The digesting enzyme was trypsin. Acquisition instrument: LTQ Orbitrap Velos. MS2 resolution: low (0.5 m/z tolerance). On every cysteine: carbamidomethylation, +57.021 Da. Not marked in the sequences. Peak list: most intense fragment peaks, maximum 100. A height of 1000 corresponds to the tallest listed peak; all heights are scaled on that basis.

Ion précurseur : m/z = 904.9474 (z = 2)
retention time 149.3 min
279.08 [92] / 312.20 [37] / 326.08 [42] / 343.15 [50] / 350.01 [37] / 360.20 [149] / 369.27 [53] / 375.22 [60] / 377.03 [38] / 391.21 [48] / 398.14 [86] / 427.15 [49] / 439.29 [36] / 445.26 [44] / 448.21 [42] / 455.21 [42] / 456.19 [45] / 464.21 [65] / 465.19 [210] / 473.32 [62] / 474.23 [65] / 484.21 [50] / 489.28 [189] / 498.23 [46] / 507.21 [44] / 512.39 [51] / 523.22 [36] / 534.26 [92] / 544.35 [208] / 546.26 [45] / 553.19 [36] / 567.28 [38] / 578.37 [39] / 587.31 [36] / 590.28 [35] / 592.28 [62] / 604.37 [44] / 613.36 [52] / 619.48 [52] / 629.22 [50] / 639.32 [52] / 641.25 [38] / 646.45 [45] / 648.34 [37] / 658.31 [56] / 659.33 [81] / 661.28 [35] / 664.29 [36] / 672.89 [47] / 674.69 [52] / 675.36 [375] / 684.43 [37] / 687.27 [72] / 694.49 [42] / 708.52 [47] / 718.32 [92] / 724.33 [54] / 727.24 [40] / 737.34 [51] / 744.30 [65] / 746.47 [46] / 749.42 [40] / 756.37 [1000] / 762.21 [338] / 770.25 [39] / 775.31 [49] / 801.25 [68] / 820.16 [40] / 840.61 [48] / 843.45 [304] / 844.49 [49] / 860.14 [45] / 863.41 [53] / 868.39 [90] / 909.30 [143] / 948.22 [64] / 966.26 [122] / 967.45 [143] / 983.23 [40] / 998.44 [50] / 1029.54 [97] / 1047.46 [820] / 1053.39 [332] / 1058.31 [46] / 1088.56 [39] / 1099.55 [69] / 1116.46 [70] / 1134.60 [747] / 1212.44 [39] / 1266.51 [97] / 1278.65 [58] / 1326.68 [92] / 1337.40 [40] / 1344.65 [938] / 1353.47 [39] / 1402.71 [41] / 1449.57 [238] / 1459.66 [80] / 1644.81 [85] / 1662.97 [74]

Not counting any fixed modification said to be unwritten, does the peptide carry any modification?
No, there is none to report.

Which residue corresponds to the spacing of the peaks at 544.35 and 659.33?
A gap of 114.98 fits aspartate (D), residue mass 115.03.

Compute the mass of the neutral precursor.
1807.880 Da [(m/z − 1.00728) × 2].

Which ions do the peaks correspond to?
360.20 y3; 473.32 y4; 544.35 y5; 659.33 y6; 756.37 y7; 843.45 y8; 1047.46 y10; 1134.60 y11; 1344.65 y13; 672.89 y13(2+); 1459.66 y14; 279.08 b2; 350.01 b3; 465.19 b4; 675.36 b6; 762.21 b7; 909.30 b8; 966.26 b9; 1053.39 b10; 1449.57 b14; 343.15 y3-NH3; 455.21 y4-H2O; 456.19 y4-NH3; 641.25 y6-H2O; 1029.54 y10-H2O; 1116.46 y11-H2O; 1326.68 y13-H2O; 744.30 b7-H2O; 1644.81 b16-H2O; 534.26 a5; 844.49 y8 13C

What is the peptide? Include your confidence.
YDADPLSFGSPDAINVK
Estimated probability: 99%